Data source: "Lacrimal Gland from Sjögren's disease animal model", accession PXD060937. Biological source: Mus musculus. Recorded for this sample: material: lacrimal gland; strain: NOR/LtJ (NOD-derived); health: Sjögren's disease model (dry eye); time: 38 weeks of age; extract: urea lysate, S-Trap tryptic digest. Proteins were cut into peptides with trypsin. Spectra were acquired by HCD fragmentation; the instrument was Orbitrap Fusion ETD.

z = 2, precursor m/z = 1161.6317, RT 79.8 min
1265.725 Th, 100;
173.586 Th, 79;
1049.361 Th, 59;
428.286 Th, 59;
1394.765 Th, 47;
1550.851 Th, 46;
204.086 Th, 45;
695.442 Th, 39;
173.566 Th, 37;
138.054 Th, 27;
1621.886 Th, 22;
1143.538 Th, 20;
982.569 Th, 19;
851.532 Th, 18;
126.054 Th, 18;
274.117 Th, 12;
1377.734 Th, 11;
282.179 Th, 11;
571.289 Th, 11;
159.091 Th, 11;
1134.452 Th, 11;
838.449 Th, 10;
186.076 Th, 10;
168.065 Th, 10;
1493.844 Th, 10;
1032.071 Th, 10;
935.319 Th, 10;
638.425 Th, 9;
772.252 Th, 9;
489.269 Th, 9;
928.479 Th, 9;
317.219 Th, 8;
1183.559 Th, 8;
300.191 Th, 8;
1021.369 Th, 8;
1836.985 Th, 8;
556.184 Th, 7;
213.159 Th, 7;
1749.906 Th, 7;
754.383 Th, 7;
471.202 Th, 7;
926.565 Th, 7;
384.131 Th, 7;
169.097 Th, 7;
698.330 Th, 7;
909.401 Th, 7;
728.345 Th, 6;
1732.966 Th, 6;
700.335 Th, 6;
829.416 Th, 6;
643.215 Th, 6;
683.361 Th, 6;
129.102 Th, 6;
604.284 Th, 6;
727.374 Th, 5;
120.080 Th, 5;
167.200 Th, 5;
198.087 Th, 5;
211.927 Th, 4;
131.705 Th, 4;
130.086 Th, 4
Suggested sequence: IVSWSQAGVEPSVMGVGPIPAIK
How sure: 99%
Modifications: none | Formula: C106H172N26O30S | Precursor mass error: +1.5 ppm | Explained intensity: 49% | Bonds covered: 13 of 22 | Observed mass: 2321.249 Da | Order not fixed by the main ion series: I1-V2, S5-Q6, P11-V13, G15-V16, P18-I19, P20-K23
Marked peaks: y1-H2O (129.102), y1-NH3 (130.086), imm. W (159.091), int PA (169.097), b2 (213.159), int SW (274.117), b3-H2O (282.179), b3 (300.191), y4 (428.286), int PSVMGV (571.289), y6 (638.425), y7 (695.442), b7-H2O (754.383), b8 (829.416), y9 (851.532), b9 (928.479), y10 (982.569), y13 (1265.725), y14-NH3 (1377.734), y14 (1394.765), y15 (1493.844), y16 (1550.851), y17 (1621.886), y19 (1836.985)